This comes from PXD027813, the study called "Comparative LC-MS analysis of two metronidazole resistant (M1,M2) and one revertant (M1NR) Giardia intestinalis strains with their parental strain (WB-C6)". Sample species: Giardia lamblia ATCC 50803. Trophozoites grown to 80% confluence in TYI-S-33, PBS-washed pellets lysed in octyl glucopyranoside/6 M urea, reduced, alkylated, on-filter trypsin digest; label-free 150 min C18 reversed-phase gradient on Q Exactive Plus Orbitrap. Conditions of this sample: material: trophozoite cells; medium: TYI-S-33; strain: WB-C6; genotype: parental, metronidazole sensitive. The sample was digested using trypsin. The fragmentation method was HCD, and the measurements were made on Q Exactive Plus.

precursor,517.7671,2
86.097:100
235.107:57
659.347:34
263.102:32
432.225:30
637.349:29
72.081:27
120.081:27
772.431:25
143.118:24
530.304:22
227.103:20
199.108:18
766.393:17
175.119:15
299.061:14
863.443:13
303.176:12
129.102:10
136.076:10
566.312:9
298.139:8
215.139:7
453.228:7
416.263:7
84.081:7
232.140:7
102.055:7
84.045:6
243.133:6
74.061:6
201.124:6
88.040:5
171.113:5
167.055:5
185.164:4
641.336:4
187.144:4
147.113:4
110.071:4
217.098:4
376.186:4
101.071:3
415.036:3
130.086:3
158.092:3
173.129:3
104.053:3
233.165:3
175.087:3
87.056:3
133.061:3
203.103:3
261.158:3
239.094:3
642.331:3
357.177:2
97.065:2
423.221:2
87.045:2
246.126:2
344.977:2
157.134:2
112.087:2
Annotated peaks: {"175.119": "y1", "232.140": "y2", "303.176": "y3", "416.263": "y4", "530.304": "y5", "659.347": "y6", "772.431": "y7", "263.102": "b2", "376.186": "b3", "158.092": "y1-NH3", "641.336": "y6-H2O", "88.040": "a1", "235.107": "a2", "215.139": "LE-CO internal", "233.165": "FL-CO internal", "243.133": "LE internal", "261.158": "FL internal", "357.177": "LEN internal", "84.045": "immonium E-H2O", "86.097": "immonium L/I", "87.056": "immonium N", "102.055": "immonium E", "112.087": "immonium R-NH3", "120.081": "immonium F"}
ID: DFLENLAGR
Reliability: secure
Also possible: none close
Mods: none; Formula: C45H71N13O15; Mass error: +0.4 ppm; Bond coverage: 7 of 8; Source protein: ADP-sugar diphosphatase (GL50803_004204, A8BZ21)